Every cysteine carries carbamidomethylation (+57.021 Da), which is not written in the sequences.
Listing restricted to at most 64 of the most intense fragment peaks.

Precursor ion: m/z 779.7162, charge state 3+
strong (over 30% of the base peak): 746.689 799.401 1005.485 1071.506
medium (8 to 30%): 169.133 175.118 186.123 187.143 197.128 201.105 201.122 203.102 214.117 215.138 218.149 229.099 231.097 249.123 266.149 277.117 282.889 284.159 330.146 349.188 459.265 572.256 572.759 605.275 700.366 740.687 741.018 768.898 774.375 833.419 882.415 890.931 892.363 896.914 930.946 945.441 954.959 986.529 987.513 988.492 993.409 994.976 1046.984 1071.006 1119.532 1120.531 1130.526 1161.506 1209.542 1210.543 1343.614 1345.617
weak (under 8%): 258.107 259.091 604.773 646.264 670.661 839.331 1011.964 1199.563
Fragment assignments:
218.15: y2
349.19: y3
700.37: y12^2
768.90: y13^2
833.42: y14^2
890.93: y15^2
954.96: y16^2
1005.49: y17^2
670.66: y17^3
1071.01: y18^2
1119.53: y19^2
746.69: y19^3
197.13: b2
930.95: b16^2
994.98: b17^2
201.12: y2-NH3
882.42: y15-NH3^2
169.13: a2
330.15: int PMT
1071.51: y18^2 M+1
Possible identities:
* VPMTQDEHPRPQTTLEQMAK - 0.99
PTMs: none | Calculated monoisotopic mass: 2336.1253 Da | Intensity explained: 40% | Cleavages seen: 11 of 19 | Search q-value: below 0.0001 | Protein's organism: Sparus aurata | Observed mass: 2336.127 Da | Order taken from the database: P9-E16, A19-K20

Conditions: The sample is from Sparus aurata. The sample: material: skin mucus; treatment: hypoxia. The proteins had been digested by trypsin. Measurements were performed with Q Exactive as the instrument.